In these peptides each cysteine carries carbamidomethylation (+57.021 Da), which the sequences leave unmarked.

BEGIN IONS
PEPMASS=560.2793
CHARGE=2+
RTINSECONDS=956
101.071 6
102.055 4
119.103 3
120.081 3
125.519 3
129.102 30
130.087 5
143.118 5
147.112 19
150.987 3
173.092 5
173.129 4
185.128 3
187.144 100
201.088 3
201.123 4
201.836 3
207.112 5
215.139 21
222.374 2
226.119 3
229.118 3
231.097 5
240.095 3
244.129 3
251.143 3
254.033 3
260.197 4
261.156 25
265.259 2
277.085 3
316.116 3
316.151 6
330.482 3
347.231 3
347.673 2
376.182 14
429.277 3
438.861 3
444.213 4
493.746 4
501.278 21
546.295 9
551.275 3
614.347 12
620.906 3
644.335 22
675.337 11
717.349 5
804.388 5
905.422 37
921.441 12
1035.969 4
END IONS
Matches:
  TLTEEGIN(deam)NK: fairly confident
Modifications: deamidation on N8 | Molecular formula: C46H78N12O20 | Calculated mass: 1118.5455 Da | Matched intensity: 64% | From protein: Cingulin-like protein 1 (CGNL1, Q0VF96) | Protein positions: 177-186 | Protein's organism: Homo sapiens | Precursor neutral mass: 1118.544 Da
Identified fragments: 187.14 a2, 905.42 y8, 129.10 y1-H2O, 261.16 y2, 215.14 b2, 147.11 y1, 376.18 y3, 675.34 y6, 546.30 y5, 130.09 y1-NH3, 804.39 y7, 231.10 internal-TE, 102.06 E immonium, 201.12 internal-IN(deam)-CO, 444.21 y8-H2O++, 551.28 prec-H2O++, 229.12 internal-IN(deam), 316.12 internal-EEG, 244.13 y2-NH3

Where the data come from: Source species: Homo sapiens. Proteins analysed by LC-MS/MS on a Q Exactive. The sample: method: Q Exactive, LC-MS/MS. Digestion enzyme: trypsin. Fragmented using HCD.